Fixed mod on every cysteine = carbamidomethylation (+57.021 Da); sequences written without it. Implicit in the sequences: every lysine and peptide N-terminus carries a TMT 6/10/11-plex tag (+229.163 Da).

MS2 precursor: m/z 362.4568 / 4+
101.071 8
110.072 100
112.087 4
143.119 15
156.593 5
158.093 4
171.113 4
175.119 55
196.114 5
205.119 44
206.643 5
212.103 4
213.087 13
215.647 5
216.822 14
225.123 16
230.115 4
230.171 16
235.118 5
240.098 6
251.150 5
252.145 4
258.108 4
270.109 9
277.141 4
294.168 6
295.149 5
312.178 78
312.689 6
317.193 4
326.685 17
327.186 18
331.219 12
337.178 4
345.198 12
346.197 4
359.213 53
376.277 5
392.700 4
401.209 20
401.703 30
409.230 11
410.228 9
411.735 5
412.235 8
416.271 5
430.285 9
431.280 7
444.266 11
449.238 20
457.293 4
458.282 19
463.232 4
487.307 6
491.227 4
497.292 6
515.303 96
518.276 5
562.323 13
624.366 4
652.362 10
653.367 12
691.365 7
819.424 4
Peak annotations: 175.12 is y(1) | 312.18 is y(2) | 156.59 is y(2)^2 | 449.24 is y(3) | 225.12 is y(3)^2 | 562.32 is y(4) | 691.37 is y(5) | 819.42 is y(6) | 359.21 is b(1) | 458.28 is b(2) | 515.30 is b(3) | 158.09 is y(1)-NH3 | 294.17 is y(2)-H2O | 295.15 is y(2)-NH3 | 337.18 is y(5)-H2O^2 | 401.21 is y(6)-H2O^2 | 401.70 is y(6)-NH3^2 | 497.29 is b(3)-H2O | 331.22 is a(1) | 430.29 is a(2) | 487.31 is a(3) | 143.12 is int. GI-CO | 171.11 is int. GI | 230.12 is int. QE-CO | 240.10 is int. QE-H2O | 251.15 is int. IH | 258.11 is int. QE | 101.07 is immonium Q | 110.07 is immonium H | 112.09 is immonium R-NH3 | 230.17 is tag ion
Best match: EVGIQEIHHR (confidence 99%)
Mods: only the fixed ones
Chemical formula: C60[13C]4H104N19[15N]O18
Theoretical neutral mass: 1445.7942 Da
Precursor error: +2.7 ppm
Intensity explained: 69%
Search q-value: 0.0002
Protein's organism: Rattus norvegicus
Precursor neutral mass: 1445.798 Da

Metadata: The sample was sourced from Rattus norvegicus. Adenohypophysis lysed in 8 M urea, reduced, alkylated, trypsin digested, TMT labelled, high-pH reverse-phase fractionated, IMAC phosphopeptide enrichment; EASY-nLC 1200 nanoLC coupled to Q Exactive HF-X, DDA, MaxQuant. Protease for the digest: trypsin. The fragments were produced by HCD.